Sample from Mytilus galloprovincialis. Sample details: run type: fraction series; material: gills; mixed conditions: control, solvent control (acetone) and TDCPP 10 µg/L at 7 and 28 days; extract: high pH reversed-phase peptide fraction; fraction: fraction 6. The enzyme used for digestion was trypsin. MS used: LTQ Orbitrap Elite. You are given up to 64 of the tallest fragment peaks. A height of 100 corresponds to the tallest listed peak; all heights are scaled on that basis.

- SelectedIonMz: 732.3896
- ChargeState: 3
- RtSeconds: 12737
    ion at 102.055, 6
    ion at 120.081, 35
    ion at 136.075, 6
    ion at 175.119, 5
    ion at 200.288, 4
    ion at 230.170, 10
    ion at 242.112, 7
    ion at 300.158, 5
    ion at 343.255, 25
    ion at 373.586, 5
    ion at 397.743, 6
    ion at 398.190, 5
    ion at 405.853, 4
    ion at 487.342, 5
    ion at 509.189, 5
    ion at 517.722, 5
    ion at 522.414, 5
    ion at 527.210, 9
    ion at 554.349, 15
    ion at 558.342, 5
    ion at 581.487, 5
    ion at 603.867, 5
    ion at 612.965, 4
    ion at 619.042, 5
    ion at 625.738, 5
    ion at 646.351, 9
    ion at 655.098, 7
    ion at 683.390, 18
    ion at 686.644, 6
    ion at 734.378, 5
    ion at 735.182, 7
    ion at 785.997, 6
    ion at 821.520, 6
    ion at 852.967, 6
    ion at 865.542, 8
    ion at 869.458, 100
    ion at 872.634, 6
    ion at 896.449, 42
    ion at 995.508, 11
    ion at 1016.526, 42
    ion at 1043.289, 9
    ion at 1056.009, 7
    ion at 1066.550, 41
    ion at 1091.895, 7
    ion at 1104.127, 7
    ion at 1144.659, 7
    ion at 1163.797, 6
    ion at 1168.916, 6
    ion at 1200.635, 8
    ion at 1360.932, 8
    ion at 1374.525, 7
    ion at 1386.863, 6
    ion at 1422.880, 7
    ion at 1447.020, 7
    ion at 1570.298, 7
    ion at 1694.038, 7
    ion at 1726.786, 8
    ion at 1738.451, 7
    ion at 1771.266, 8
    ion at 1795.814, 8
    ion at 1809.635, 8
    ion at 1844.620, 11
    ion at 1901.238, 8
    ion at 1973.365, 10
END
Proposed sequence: (tmt)-IPNEADFLAVYSTALGER
Posterior probability: 0.99
Calculated mass: 2194.1473 Da
Cleavages seen: 10 of 17
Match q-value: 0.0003
Neutral mass: 2194.147 Da
Annotation: [(102.055, "E immonium"), (120.081, "F immonium"), (136.075, "Y immonium"), (175.119, "y1"), (230.170, "cleaved tag"), (300.158, "int. LGE"), (343.255, "b1"), (527.210, "int. PNEAD"), (554.349, "b3"), (646.351, "y6"), (683.390, "b4"), (869.458, "b6"), (896.449, "y8"), (995.508, "y9"), (1016.526, "b7"), (1066.550, "y10"), (1200.635, "b9")]